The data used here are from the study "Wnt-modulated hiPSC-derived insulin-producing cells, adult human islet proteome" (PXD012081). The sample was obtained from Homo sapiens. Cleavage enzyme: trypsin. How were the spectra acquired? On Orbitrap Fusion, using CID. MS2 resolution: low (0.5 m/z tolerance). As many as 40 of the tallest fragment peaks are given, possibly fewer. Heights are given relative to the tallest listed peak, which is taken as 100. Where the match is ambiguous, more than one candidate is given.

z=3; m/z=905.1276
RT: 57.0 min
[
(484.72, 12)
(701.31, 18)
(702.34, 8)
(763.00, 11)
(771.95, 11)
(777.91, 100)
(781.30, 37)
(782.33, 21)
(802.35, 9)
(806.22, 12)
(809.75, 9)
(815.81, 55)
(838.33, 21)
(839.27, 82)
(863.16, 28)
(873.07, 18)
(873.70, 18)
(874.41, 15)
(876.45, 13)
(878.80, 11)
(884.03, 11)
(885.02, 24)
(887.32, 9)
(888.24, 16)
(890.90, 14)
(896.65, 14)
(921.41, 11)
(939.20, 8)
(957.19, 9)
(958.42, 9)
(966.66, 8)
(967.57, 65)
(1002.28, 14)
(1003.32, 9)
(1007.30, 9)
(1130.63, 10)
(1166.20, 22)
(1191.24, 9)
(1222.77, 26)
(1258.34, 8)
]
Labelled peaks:
701.31	y6
702.34	y6 iso1
781.30	b5
782.33	b5 iso1
802.35	y7
806.22	y15^2
838.33	b6
921.41	b16^2
1002.28	y9
1003.32	y9 iso1
1007.30	b18^2
Potential peptides:
#1 [+229.1629]-TATYN[+0.9840]GPPASPSLSHEATPLSQTR (moderate, 70%)
#2 other (very weak, 30%)
Observed mass: 2712.361 Da